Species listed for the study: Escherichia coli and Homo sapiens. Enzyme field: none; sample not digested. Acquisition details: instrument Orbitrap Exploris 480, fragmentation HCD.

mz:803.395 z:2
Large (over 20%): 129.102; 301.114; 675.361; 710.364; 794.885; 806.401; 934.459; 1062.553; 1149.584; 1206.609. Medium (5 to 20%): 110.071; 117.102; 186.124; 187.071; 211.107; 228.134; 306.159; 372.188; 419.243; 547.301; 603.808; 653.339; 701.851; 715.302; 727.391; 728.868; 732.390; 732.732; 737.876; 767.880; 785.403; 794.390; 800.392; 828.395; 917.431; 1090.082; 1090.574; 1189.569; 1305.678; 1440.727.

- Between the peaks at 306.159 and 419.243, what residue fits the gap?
  For a gap of 113.084, the match is leucine or isoleucine (L/I), with residue mass 113.084.

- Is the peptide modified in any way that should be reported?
  No.

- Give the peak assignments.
  y2 (306.159), y3 (419.243), y4 (547.301), y5 (675.361), y6 (806.401), y7 (934.459), y8 (1062.553), y9 (1149.584), y10 (1206.609), y10^2+ (603.808), y11 (1305.678), y11^2+ (653.339), y12^2+ (710.364), y13^2+ (767.880), b2 (187.071), b3 (301.114), b8 (800.392), b13^2+ (728.868), y7-17 (917.431), y12-17^2+ (701.851), parent-18^2+ (794.390), parent-17^2+ (794.885)

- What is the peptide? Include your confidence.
  ADNVGSKQMQQIRM, probability 0.99

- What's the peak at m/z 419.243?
  You are looking at y3 at m/z 419.243, which corresponds to the last 3 residues (IRM), charge 1+.

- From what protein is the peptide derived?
  Putative ribosomal protein uL10-like (RPLP0P6, Q8NHW5, Homo sapiens), residues 32 to 45; the same sequence is also encoded elsewhere (other genes: 1).